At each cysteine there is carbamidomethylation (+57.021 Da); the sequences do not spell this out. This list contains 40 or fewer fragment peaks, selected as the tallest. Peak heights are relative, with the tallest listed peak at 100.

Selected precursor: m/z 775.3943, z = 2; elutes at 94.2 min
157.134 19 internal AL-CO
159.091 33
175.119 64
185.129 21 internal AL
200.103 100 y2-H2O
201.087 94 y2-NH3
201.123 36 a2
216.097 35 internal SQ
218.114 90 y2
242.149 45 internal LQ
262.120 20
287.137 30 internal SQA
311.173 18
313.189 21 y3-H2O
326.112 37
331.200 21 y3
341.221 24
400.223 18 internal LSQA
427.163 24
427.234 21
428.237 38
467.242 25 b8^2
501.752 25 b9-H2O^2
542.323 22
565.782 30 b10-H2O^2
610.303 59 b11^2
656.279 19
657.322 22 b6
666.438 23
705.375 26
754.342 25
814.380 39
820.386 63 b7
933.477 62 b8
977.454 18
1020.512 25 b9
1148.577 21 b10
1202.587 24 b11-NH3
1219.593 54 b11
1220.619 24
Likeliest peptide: DLDKANYLSQALQA 99%
PTMs: none | Precursor mass error: -2.8 ppm | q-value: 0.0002 | Termini: one end was not made by the enzyme

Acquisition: In terms of species, the sample is from Cricetulus griseus. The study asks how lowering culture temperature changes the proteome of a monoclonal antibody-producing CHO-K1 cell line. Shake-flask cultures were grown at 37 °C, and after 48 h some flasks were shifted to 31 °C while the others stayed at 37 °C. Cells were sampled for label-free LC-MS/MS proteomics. Recorded for this sample: strain: CHO-K1 (monoclonal antibody producing); material: cells; medium: SFM-II; treatment: 37 °C (no shift). Digested with trypsin. The instrument was Orbitrap Eclipse, and the fragmentation method was HCD.